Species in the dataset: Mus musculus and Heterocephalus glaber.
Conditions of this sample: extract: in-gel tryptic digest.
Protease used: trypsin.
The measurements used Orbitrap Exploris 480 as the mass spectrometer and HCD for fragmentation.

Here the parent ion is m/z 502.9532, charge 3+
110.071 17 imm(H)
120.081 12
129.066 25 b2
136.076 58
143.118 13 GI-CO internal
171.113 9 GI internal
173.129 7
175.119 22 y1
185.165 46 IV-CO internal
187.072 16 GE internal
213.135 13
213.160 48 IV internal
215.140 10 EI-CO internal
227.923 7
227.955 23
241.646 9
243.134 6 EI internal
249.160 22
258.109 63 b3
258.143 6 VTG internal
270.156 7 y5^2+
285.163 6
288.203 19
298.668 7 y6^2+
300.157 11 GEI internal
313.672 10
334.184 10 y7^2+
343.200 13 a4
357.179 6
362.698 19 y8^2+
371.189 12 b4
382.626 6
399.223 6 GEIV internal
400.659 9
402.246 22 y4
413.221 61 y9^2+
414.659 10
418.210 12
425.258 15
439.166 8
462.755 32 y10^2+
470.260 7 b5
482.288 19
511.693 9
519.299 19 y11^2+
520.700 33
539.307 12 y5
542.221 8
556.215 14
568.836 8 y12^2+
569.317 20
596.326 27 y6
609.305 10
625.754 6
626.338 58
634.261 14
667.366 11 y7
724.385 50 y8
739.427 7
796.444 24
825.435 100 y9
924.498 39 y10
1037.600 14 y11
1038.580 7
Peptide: AGEIVLVTGAGHGIGR
Conf.: 0.99
Next best: none close
Monoisotopic mass: 1505.8314 Da | Error: +4.2 ppm | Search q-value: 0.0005 | Residues whose order the peaks leave open: A1-G2, G13-G15